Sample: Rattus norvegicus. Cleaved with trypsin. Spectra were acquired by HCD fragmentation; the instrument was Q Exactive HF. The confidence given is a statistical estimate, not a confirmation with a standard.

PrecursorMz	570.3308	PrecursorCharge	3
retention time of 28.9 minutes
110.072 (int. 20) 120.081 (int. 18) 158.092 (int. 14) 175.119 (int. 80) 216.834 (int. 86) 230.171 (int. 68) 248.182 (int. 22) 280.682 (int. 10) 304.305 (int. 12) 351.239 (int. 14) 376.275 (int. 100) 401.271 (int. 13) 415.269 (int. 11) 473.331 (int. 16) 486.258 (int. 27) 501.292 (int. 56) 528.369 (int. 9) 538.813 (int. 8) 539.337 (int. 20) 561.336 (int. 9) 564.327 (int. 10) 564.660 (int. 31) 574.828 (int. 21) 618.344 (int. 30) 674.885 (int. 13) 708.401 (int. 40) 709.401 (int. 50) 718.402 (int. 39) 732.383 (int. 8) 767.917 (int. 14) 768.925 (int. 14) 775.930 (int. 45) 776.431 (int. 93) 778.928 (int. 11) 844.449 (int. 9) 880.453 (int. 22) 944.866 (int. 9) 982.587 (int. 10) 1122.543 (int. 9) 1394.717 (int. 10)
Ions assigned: immonium F (120.08); y1-NH3 (158.09); y1 (175.12); tag ion (230.17); b2²⁺ (351.24); b3²⁺ (415.27); b5²⁺ (501.29); y5 (561.34); precursor-H2O³⁺ (564.33); precursor-NH3³⁺ (564.66); b6²⁺ (574.83); b7²⁺ (618.34); b8²⁺ (674.89); y6 (708.40); b9-H2O²⁺ (709.40); b9²⁺ (718.40); y8 (880.45)
Leading candidate: (tmt)-K(tmt)NQGDFSLSVR
Reliability: 0.99
Not ruled out: none found
Theoretical neutral mass: 1707.9674 Da
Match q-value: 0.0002
From protein: Tyrosine-protein phosphatase non-receptor type 6 (Ptpn6, P81718)
Position in protein: 36-46
Organism: Rattus norvegicus
Observed mass: 1707.971 Da
Order taken from the database: K1-N2, G4-D5